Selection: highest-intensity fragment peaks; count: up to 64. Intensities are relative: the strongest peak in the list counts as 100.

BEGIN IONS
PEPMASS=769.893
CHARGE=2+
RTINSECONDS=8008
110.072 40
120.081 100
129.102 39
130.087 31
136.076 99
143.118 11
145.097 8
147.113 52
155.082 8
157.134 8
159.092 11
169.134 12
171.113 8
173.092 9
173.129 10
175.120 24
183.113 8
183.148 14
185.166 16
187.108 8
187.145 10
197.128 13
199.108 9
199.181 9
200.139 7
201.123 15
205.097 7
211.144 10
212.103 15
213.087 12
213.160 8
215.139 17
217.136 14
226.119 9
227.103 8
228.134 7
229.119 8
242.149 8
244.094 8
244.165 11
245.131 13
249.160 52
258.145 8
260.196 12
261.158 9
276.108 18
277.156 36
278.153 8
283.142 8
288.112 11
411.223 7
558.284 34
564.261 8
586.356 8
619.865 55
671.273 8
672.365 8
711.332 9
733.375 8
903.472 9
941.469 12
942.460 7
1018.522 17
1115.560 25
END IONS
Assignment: LYFPN[Deamidated]GIQLTEDK - almost certain, 98%
PTMs: deamidation on N5
Molecular formula: C71H107N15O23
Calculated mass: 1537.7664 Da
Matched intensity: 53%
Cleavages seen: 5 of 12
Source protein: Strictosidine synthase conserved region domain-containing protein (CELE_F57C2.5, O62265)
Residues: 233-245
Observed mass: 1537.771 Da
What each peak is: y1 (147.113), y6 (733.375), y8 (903.472), y10 (1115.560), y10²⁺ (558.284), b2 (277.156), y1-H2O (129.102), y1-NH3 (130.087), a2 (249.160), internal-GI-CO (143.118), internal-GI (171.113), internal-LT-CO (187.145), internal-LT-H2O (197.128), internal-PN[Deamidated] (213.087), internal-LT (215.139), internal-FP-CO (217.136), internal-IQ (242.149), internal-FP (245.131), immonium F (120.081), immonium Y (136.076)

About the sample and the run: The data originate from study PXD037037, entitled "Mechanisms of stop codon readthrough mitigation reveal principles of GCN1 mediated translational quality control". The study covers Caenorhabditis elegans and Homo sapiens. The proteins underwent trypsin digestion. Instrument = Q Exactive HF; fragmentation = HCD.